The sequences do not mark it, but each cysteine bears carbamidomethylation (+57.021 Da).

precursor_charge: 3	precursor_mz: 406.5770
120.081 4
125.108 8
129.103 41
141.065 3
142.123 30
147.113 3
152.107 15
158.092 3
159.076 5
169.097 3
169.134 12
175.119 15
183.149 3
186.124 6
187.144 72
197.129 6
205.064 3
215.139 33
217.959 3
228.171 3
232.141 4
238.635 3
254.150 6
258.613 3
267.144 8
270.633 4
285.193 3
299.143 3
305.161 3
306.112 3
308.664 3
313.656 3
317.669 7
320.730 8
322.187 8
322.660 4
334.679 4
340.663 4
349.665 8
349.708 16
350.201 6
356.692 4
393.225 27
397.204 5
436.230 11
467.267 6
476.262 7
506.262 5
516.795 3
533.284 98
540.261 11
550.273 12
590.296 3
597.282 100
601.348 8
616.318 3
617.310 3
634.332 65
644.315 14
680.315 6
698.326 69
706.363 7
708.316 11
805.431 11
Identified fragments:
- imm(F), 120.08
- y(1)-NH3, 158.09
- b(2)-NH3, 169.10
- y(1), 175.12
- b(2), 186.12
- y(2), 232.14
- b(3), 285.19
- y(4), 436.23
- y(9) 2+, 467.27
- y(5), 550.27
- y(7), 706.36
- y(8), 805.43
Rank 1: GKVKVGVNGFGR
Confidence: probable, 90%
Alternative assignments: none
Mods: none | Elemental formula: C54H92N18O14 | Calculated mass: 1216.7040 Da | Mass error: +4.2 ppm | Species: Homo sapiens | Neutral mass: 1216.709 Da | Stretches of unproven order: G1-K2, G6-V7, G9-F10

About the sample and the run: The analysed material came from Homo sapiens. Cleavage enzyme: trypsin. Measured on Q Exactive (HCD).